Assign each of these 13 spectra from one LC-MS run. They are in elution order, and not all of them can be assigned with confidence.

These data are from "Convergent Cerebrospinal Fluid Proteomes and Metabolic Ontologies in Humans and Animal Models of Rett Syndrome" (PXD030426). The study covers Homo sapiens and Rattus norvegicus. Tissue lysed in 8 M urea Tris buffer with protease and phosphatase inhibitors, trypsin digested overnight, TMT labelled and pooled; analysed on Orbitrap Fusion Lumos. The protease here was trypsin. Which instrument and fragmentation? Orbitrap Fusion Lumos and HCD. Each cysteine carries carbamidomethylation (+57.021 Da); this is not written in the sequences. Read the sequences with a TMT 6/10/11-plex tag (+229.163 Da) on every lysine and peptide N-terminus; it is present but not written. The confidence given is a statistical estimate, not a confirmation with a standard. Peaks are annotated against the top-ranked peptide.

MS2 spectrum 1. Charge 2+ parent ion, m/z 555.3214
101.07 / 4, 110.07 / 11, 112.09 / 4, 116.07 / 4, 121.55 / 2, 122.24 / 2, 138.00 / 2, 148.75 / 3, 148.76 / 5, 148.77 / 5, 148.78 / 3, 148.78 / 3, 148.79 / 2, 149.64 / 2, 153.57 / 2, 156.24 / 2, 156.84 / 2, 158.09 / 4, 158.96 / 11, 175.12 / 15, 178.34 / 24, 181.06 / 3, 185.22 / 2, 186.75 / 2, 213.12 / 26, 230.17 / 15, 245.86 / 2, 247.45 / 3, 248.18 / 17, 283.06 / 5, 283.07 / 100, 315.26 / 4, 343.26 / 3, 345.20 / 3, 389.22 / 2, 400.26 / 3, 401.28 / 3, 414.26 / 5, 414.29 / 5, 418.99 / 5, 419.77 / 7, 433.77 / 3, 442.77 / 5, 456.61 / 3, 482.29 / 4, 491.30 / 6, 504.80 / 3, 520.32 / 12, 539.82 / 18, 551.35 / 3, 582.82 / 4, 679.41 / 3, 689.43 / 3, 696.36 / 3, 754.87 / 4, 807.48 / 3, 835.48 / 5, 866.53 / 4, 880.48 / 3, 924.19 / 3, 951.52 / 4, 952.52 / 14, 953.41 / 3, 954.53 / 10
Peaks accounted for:
175.12	y1
696.36	y5
343.26	b1
414.29	b2
551.35	b3
679.41	b4
807.48	b5
158.09	y1-NH3
315.26	a1
101.07	imm Q
110.07	imm H
112.09	imm R-NH3
230.17	cleaved tag
Peptide call: LAHQQQR (confidence 0.85)
Error: -2.0 ppm | Neutral mass: 1108.628 Da

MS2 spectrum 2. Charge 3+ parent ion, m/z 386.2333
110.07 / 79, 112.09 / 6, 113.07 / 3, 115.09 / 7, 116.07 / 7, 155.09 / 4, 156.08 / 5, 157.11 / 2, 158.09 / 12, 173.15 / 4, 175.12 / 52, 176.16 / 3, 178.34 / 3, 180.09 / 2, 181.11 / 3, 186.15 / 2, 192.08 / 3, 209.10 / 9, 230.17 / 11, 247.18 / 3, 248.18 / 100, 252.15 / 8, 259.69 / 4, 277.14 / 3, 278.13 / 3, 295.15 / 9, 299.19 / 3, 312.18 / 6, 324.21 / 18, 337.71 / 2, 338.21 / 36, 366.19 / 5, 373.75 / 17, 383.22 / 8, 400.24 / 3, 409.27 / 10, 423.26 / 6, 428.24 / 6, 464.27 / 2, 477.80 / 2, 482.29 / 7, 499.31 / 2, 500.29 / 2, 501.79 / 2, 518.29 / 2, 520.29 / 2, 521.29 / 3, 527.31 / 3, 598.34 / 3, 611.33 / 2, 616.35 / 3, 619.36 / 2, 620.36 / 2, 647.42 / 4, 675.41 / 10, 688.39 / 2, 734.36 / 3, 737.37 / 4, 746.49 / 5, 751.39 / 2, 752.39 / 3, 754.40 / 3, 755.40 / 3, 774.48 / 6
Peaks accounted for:
175.12	y1
312.18	y2
383.22	y3
400.24	y6++
774.48	b4
423.26	b5++
157.11	y1-H2O
158.09	y1-NH3
295.15	y2-NH3
366.19	y3-NH3
110.07	imm H
112.09	imm R-NH3
230.17	cleaved tag
Peptide call: QLFRAHR (confidence 0.40)
Neutral mass: 1155.678 Da

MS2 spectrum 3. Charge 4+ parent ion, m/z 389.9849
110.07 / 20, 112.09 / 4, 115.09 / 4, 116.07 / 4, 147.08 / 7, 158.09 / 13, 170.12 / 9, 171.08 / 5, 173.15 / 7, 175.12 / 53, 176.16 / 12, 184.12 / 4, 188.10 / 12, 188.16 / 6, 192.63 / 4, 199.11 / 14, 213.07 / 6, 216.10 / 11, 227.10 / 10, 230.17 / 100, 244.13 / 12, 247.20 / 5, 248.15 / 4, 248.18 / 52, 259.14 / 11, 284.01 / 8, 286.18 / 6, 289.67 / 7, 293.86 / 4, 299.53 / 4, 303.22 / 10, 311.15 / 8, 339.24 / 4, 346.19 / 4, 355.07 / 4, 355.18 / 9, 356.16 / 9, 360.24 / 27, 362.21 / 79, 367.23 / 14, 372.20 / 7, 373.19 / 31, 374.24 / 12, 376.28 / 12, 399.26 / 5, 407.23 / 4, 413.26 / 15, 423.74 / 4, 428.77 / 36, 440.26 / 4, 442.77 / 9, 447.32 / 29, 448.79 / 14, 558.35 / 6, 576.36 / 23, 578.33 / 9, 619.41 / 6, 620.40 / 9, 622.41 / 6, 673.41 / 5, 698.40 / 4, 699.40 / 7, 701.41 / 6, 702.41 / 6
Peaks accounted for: no assignments
Peptide call: unassigned
Neutral mass: 1555.910 Da

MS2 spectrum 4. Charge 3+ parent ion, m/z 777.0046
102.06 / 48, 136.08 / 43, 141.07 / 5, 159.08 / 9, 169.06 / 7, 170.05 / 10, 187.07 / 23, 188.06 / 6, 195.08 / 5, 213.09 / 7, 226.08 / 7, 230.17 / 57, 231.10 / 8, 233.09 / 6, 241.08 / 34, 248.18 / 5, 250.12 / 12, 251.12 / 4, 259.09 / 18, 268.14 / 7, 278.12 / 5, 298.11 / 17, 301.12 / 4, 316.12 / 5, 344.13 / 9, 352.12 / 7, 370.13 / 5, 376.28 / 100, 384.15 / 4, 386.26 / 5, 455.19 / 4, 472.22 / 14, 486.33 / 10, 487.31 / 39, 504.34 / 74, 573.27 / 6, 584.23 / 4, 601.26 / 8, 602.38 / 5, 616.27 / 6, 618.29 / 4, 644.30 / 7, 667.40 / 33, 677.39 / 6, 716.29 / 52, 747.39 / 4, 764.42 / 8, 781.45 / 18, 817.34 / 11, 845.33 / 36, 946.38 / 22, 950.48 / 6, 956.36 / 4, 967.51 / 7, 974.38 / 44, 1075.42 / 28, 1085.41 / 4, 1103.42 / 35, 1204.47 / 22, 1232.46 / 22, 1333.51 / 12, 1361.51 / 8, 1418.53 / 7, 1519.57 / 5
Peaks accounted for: no assignments
Peptide call: no peptide assigned
Neutral mass: 2327.992 Da

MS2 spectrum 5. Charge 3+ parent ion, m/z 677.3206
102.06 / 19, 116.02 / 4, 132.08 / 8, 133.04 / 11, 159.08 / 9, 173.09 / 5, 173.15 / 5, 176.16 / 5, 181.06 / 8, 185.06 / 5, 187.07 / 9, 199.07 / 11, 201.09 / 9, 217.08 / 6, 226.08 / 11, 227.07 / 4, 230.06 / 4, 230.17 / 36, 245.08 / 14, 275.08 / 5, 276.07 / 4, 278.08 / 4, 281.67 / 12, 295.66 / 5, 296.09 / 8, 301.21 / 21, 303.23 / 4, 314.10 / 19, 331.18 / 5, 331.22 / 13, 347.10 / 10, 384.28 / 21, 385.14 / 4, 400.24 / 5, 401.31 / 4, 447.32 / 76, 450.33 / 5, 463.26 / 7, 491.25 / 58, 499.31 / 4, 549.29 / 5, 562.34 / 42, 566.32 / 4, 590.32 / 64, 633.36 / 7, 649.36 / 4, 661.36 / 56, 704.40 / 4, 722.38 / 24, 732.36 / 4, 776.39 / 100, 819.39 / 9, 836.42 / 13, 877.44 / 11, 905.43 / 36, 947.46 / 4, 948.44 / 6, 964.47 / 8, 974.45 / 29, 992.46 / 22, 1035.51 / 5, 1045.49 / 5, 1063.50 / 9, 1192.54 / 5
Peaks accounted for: no assignments
Peptide call: unassigned
Neutral mass: 2028.940 Da

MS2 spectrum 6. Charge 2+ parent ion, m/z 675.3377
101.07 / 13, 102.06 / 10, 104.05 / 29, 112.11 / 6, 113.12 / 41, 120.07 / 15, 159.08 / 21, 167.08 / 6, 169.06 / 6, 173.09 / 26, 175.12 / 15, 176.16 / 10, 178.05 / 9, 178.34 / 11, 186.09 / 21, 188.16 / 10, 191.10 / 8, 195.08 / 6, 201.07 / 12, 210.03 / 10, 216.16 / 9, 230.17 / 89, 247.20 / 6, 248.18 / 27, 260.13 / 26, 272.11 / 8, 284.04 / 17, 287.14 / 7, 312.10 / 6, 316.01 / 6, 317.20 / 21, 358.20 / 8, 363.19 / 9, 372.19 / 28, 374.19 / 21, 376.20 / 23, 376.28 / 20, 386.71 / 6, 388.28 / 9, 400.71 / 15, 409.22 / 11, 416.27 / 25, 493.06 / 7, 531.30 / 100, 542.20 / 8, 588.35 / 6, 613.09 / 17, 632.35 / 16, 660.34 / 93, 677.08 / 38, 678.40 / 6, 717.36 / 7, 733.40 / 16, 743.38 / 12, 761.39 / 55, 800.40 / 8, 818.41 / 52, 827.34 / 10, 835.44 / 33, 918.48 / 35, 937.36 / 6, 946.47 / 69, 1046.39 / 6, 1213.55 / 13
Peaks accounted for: no assignments
Peptide call: unassigned
Neutral mass: 1348.661 Da

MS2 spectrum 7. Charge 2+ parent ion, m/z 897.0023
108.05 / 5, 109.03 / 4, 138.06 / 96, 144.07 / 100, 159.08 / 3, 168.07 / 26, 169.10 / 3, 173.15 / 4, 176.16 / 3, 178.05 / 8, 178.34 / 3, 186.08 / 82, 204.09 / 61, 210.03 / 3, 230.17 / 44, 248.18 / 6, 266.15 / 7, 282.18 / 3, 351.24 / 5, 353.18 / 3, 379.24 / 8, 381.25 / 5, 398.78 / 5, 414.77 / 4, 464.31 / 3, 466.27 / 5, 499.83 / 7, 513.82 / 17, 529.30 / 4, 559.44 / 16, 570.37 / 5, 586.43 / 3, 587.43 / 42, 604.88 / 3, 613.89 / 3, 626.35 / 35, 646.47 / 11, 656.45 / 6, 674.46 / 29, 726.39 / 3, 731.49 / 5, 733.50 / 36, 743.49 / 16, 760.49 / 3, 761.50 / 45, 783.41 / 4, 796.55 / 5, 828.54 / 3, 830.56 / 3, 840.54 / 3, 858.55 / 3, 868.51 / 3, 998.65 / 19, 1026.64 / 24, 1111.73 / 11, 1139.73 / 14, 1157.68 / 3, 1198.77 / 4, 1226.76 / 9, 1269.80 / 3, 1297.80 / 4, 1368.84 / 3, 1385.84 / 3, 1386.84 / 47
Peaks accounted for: no assignments
Peptide call: no reliable match
Neutral mass: 1791.990 Da

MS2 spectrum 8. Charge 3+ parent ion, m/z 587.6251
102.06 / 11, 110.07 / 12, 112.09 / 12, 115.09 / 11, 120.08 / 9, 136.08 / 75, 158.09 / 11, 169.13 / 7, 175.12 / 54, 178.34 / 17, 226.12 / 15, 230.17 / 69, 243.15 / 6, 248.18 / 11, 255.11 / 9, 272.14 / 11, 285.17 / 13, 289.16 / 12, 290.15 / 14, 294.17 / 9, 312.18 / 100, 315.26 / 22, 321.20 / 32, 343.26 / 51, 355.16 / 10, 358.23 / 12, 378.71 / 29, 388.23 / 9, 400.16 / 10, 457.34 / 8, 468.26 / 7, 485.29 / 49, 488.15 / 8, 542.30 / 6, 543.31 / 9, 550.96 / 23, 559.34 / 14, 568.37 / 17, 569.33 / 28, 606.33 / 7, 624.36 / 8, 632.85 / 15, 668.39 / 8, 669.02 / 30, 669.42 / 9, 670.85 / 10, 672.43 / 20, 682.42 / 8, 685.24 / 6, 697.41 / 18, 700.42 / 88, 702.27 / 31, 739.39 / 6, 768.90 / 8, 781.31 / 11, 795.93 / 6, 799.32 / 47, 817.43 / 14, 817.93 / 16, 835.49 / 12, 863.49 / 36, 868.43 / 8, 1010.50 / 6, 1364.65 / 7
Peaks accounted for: no assignments
Peptide call: no confident match
Neutral mass: 1759.853 Da

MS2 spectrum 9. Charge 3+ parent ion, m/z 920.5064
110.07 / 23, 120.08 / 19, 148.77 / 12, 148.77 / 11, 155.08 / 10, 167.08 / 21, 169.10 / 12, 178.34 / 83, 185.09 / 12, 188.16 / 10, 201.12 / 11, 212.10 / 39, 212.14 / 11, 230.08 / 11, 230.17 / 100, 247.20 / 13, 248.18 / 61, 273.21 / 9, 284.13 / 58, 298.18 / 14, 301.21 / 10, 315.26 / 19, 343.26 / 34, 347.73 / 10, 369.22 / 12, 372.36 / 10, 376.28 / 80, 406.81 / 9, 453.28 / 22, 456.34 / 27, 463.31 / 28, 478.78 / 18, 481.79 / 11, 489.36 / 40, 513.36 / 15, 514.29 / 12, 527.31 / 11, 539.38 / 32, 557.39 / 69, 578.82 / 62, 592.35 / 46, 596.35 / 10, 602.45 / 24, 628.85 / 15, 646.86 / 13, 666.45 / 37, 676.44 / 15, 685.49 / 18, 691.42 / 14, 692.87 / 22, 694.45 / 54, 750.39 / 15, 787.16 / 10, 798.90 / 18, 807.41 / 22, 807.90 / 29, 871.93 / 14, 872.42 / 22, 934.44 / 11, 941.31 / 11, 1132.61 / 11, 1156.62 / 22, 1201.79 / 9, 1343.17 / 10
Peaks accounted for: no assignments
Peptide call: none found
Neutral mass: 2758.497 Da

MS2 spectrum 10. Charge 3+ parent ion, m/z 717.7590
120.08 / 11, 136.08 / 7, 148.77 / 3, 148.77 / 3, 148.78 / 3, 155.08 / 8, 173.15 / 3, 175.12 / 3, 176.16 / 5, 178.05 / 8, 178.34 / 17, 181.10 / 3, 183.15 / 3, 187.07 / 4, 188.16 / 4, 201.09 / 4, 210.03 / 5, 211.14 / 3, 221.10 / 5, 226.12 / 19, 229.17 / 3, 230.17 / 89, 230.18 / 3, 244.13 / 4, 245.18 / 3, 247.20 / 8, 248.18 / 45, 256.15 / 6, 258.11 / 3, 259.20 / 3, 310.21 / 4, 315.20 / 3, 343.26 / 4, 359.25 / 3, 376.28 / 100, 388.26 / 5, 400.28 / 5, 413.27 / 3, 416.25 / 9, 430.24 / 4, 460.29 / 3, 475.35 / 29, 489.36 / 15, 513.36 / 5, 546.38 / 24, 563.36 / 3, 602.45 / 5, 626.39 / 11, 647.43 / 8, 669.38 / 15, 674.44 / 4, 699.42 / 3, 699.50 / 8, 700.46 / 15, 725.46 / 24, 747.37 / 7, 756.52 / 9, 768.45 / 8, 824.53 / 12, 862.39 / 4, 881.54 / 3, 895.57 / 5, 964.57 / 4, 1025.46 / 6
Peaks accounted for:
376.28	y1
489.36	y2
245.18	y2++
602.45	y3
699.50	y4
756.52	y5
416.25	b1
626.39	b3
725.46	b4
824.53	b5
895.57	b6
359.25	y1-NH3
388.26	a1
258.11	AEG internal
310.21	PIV internal
230.17	cleaved tag
Peptide call: WPIVVAEGEGQGPLIK (confidence 0.98)
Error: +2.2 ppm | Neutral mass: 2150.255 Da
Probably mixed in: IGPGDVLTFYDGDDLTAR, 3+, precursor 718.70. Ions: y1 175.12, b2 400.28, y4 460.29, b5 669.38, y7 747.37, b6 768.45, y8 862.39, b7 881.54, y9 1025.46

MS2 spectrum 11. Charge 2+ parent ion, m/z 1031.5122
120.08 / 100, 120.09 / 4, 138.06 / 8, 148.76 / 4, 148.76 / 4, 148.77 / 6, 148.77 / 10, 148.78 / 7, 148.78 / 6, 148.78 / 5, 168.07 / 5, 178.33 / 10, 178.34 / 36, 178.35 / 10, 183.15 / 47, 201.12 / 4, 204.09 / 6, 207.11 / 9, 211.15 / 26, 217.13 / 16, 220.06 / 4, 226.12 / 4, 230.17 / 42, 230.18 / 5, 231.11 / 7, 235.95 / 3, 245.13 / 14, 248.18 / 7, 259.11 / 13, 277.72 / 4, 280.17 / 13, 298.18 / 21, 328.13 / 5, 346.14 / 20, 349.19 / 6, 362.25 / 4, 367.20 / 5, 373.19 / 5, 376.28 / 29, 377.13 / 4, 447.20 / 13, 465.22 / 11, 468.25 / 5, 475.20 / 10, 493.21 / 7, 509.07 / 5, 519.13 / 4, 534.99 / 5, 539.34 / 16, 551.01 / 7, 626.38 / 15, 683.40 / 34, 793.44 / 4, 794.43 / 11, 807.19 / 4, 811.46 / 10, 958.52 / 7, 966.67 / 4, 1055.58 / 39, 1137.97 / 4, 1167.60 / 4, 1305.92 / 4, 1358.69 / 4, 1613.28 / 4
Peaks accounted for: no assignments
Peptide call: no reliable match
Neutral mass: 2061.010 Da

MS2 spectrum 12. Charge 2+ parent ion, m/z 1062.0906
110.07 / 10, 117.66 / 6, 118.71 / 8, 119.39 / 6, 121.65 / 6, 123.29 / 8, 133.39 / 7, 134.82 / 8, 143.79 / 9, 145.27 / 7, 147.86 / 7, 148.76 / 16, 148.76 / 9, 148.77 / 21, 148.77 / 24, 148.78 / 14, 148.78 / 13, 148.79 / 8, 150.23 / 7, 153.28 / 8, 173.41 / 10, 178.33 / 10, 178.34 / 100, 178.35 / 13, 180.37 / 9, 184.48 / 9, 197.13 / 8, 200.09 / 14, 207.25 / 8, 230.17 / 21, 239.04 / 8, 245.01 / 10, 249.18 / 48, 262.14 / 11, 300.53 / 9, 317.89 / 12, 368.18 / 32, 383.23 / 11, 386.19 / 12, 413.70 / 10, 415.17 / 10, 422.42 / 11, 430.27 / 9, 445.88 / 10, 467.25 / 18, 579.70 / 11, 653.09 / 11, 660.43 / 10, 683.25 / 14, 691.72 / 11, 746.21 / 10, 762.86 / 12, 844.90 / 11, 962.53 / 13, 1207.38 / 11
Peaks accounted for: no assignments
Peptide call: none found
Neutral mass: 2122.167 Da

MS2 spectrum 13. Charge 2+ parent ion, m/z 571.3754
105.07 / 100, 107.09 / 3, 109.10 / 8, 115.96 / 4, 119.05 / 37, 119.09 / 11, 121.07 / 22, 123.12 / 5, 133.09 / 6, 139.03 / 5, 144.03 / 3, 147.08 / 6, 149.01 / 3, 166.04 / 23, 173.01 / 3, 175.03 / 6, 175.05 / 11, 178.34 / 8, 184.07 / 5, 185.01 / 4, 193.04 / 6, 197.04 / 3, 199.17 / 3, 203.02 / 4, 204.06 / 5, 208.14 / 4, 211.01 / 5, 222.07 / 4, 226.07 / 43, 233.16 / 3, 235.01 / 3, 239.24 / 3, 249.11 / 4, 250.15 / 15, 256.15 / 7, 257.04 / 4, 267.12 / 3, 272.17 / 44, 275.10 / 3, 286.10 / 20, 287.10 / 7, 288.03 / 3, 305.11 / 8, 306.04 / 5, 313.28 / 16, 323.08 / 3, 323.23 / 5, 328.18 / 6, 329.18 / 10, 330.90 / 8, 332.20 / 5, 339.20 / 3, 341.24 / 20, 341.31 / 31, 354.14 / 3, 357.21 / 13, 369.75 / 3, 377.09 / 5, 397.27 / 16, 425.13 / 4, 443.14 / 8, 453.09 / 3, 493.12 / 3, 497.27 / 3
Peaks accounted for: no assignments
Peptide call: no confident match
Neutral mass: 1140.736 Da